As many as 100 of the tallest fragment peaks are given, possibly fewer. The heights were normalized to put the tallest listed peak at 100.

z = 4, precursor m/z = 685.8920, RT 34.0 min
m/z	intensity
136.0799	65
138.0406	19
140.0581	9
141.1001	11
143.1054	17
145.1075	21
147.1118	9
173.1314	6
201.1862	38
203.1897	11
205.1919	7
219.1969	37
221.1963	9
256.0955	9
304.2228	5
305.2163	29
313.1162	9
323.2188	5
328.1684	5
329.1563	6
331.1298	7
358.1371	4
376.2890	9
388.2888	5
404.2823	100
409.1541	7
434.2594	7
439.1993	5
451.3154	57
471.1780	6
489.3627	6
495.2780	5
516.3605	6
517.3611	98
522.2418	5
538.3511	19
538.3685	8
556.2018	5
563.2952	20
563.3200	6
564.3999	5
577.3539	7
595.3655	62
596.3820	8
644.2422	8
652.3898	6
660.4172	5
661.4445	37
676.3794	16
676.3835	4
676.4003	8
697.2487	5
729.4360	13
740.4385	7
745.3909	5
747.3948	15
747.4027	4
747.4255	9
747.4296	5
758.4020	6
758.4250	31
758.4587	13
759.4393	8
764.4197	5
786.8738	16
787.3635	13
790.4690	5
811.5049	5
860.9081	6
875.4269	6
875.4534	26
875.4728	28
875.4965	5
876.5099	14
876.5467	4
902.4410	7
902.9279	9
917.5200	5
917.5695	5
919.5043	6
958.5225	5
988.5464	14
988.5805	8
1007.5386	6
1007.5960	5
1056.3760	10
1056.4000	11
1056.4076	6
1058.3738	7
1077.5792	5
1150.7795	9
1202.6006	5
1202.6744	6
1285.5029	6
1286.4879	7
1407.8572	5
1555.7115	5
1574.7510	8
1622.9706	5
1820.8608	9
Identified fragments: 451.3154 (y1), 564.3999 (y2), 661.4445 (y3), 1150.7795 (y5), 1407.8572 (y7), 811.5049 (y9++), 434.2594 (b1), 563.2952 (b2), 676.3835 (b3), 747.4255 (b4), 875.4728 (b5), 988.5464 (b6), 988.5805 (y12-H2O++)
Proposed peptide: [iTRAQ8plex]-EELAQLMTLEQGK[iTRAQ8plex]PLK[iTRAQ8plex] 99%
Explained intensity: 16%
Bonds covered: 12 of 15
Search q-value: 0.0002
Protein match: Succinate-semialdehyde dehydrogenase (Ahy_A07g035935, A0A445CEU3)
Position in protein: 141-156
Taxon: Arachis hypogaea
Precursor neutral mass: 2739.539 Da
Residues whose order the peaks leave open: T8-L9, E10-Q11, G12-K13

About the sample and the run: Sample organism: Arachis hypogaea. Conditions of this sample: run type: fraction series; material: shell; extract: high-pH reversed-phase peptide fraction; itraq channels: mixed treatment conditions. The protease here was trypsin. Instrument = TripleTOF 5600.